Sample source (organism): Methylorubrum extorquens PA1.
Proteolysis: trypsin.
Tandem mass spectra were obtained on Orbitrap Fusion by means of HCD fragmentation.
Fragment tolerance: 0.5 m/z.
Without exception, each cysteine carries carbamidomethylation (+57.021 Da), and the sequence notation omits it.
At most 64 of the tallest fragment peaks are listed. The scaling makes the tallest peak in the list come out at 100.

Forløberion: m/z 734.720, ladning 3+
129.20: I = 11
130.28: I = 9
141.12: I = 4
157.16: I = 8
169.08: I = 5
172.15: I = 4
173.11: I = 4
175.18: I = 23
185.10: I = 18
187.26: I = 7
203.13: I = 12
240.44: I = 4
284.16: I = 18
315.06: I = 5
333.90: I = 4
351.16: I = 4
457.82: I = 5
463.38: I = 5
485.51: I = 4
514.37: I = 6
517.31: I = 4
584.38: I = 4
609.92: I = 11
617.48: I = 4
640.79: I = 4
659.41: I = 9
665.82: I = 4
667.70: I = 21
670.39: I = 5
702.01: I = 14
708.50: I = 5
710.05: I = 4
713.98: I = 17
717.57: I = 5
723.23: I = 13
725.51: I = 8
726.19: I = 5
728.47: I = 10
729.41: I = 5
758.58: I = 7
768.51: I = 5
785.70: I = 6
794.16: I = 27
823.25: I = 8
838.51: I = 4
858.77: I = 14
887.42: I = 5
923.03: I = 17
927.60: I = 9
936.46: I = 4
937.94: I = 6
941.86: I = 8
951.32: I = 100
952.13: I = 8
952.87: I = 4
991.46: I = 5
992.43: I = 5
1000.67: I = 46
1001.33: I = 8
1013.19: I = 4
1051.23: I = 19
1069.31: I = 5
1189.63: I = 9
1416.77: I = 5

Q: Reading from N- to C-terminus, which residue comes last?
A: Lysine, symbol K.

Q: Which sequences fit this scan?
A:
  TTVGQEAVVKFDKEGVYGFK | 99%

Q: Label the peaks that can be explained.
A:
y1-H2O 129.20
a2 175.18
b2-H2O 185.10
b2 203.13
b3-H2O 284.16
y3 351.16
y4 514.37
y11²⁺ or a7 659.41
y18³⁺ 667.70
b8-H2O 768.51
y14²⁺ 794.16
y15²⁺ 858.77
y8 927.60
y17²⁺ 951.32
y18²⁺ 1000.67
y19²⁺ 1051.23
y10 1189.63
y12 1416.77

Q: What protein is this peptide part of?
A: Pseudoazurin (KEC54_06190, A0AAX3WJW1), residues 83 to 102 (shared; other genes: 2).